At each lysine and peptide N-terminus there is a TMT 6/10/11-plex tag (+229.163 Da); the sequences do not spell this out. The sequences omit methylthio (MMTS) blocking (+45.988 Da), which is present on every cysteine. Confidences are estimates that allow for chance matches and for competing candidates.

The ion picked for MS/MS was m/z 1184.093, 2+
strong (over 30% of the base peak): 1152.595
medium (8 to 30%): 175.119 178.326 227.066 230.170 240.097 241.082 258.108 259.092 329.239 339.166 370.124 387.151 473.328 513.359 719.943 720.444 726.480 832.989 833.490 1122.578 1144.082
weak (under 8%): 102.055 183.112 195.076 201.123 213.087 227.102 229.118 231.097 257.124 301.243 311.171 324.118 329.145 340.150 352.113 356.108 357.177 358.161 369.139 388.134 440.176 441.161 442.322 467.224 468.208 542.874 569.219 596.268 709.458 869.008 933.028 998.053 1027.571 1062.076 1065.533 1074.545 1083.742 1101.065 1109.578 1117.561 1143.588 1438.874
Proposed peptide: VLAVNQENERLM[Oxidation]EEYER
Estimated probability: 0.90
Mods: oxidation on M12
Elemental formula: C97[13C]4H164N27[15N]O35S
Share of listed intensity explained: 12%
Bonds covered: 6 of 16
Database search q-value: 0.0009
From protein: Alpha-actinin-2 (Actn2, Q9JI91)
Position in protein: 272-288
Species: Mus musculus
Observed mass: 2366.171 Da
Ion assignments: y1 at 175.119 | y3 at 467.224 | y4 at 596.268 | b1 at 329.239 | b2 at 442.322 | b3 at 513.359 | a1 at 301.243 | immonium E at 102.055 | intact tag at 230.170

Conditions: Organism(s): Mus musculus. Sample conditions: strain: C57BL/6J; material: quadriceps muscle; extract: TiO2 phosphopeptide enrichment (acetyl-lysine flow-through); sex: male; mixed groups: young, aged, aged + Corylin, pooled reference. Proteins were subjected to digestion with trypsin. Acquired on Orbitrap Fusion Lumos.